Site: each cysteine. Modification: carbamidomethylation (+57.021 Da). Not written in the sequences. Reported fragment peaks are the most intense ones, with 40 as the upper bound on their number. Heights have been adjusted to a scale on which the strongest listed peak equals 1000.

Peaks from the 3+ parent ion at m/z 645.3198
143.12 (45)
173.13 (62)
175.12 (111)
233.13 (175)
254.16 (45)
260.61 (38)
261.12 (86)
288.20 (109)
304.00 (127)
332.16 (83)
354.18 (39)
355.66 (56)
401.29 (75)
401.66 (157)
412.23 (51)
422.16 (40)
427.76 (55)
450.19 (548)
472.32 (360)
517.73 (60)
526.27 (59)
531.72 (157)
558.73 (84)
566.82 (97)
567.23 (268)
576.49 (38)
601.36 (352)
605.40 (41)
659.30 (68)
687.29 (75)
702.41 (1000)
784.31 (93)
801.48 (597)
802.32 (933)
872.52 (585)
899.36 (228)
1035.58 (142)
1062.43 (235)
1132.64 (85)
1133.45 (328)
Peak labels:
y1 +R	175.12
y2 +I	288.20
y3 +L	401.29
y4 +A	472.32
y5 +E	601.36
y6 +T	702.41
y7 +V	801.48
y8 +A	872.52
y9 +Y	1035.58
y10 +P	1132.64
y10(2+)	566.82
b2 +RP	254.16
b4 +SA	412.23
b6 +N[+0.9840]C	687.29
b7 +D	802.32
b7(2+)	401.66
b8 +P	899.36
b8(2+)	450.19
b9 +Y	1062.43
b9(2+)	531.72
b10 +A	1133.45
b10(2+)	567.23
y8-H2O(2+)	427.76
b7-H2O	784.31
b10-NH3(2+)	558.73
a6	659.30
int. PY-CO	233.13
int. PY	261.12
int. PYA	332.16
Best match: RPSAN[+0.9840]CDPYAVTEALIR
Estimated confidence: very likely, 95%
Mods: deamidation on N5; Formula: C82H132N24O28S; Precursor error: +0.6 ppm; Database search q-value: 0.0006; Neutral mass: 1932.938 Da; Residues whose order the peaks leave open: R1-P2, S3-A4, N5-C6

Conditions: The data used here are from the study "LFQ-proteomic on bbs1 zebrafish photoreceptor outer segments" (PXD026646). Sample species: Danio rerio. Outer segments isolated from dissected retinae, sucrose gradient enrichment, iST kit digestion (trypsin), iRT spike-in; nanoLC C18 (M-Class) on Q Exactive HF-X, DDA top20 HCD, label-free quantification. The sample: material: photoreceptor outer segments (retina); genotype: wild type sibling; time: adult, 5 months; extract: sucrose gradient enriched outer segments. Peptides were generated by digestion with trypsin. Fragmentation used: HCD.